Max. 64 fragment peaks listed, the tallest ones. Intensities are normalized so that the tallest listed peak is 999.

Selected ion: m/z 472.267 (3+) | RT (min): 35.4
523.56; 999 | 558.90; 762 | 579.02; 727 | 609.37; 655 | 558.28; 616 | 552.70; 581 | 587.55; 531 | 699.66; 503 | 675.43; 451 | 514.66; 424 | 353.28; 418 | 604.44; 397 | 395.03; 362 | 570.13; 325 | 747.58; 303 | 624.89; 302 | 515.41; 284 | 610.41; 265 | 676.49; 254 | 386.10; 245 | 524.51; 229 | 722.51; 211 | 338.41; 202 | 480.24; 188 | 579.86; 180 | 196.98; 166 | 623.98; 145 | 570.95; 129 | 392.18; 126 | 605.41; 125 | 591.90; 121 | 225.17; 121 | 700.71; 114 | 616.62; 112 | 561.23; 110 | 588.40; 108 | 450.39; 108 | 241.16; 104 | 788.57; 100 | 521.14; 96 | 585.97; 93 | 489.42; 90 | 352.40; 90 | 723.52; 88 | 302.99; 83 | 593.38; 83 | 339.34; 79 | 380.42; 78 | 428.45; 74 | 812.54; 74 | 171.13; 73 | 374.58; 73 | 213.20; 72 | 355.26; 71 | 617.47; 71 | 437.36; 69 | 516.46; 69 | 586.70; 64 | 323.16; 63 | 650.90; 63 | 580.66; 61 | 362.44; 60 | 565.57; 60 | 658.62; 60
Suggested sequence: QLQQELADTLKK, 99%
PTMs: none | Elemental formula: C61H107N17O21 | Explained intensity: 31% | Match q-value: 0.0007 | Protein: Ankyrin repeat domain-containing protein 26 (ANKRD26, Q9UPS8) | Location: 1223-1234 | Organism: Homo sapiens | Neutral mass: 1413.779 Da | Residues whose order the peaks leave open: Q1-L2, Q4-E5, L10-K12
Identified fragments:
523.56; 999 = y9++ | 558.90; 762 = ? | 579.02; 727 = ? | 609.37; 655 = ? | 558.28; 616 = ? | 552.70; 581 = ? | 587.55; 531 = y10++ | 699.66; 503 = ? | 675.43; 451 = y6 | 514.66; 424 = b9++ | 353.28; 418 = ? | 604.44; 397 = y5 | 395.03; 362 = y7++ | 570.13; 325 = ? | 747.58; 303 = ? | 624.89; 302 = ? | 515.41; 284 = ? | 610.41; 265 = ? | 676.49; 254 = y6 M+1 | 386.10; 245 = ? | 524.51; 229 = ? | 722.51; 211 = ? | 338.41; 202 = y6++ | 480.24; 188 = b4-H2O | 579.86; 180 = ? | 196.98; 166 = ? | 623.98; 145 = ? | 570.95; 129 = ? | 392.18; 126 = y10+++ | 605.41; 125 = y5 M+1 | 591.90; 121 = ? | 225.17; 121 = b2-NH3 | 700.71; 114 = ? | 616.62; 112 = ? | 561.23; 110 = ? | 588.40; 108 = ? | 450.39; 108 = ? | 241.16; 104 = ? | 788.57; 100 = y7 | 521.14; 96 = ? | 585.97; 93 = ? | 489.42; 90 = y4 | 352.40; 90 = ? | 723.52; 88 = ? | 302.99; 83 = ? | 593.38; 83 = ? | 339.34; 79 = ? | 380.42; 78 = ? | 428.45; 74 = ? | 812.54; 74 = ? | 171.13; 73 = ? | 374.58; 73 = ? | 213.20; 72 = ? | 355.26; 71 = ? | 617.47; 71 = ? | 437.36; 69 = ? | 516.46; 69 = ? | 586.70; 64 = ? | 323.16; 63 = ? | 650.90; 63 = ? | 580.66; 61 = ? | 362.44; 60 = ? | 565.57; 60 = ? | 658.62; 60 = ?

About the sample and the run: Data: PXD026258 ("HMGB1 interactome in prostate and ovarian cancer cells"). Sample organism: Homo sapiens. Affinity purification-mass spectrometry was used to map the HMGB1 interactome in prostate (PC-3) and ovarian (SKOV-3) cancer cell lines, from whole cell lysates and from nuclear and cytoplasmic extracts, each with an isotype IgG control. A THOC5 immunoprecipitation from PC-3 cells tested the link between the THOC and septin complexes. Conditions of this sample: material: cancer cells. Proteolysis: trypsin. Mass spectrometer: LTQ Orbitrap Velos. Fragmentation method: CID. MS2 resolution: low (0.5 m/z tolerance).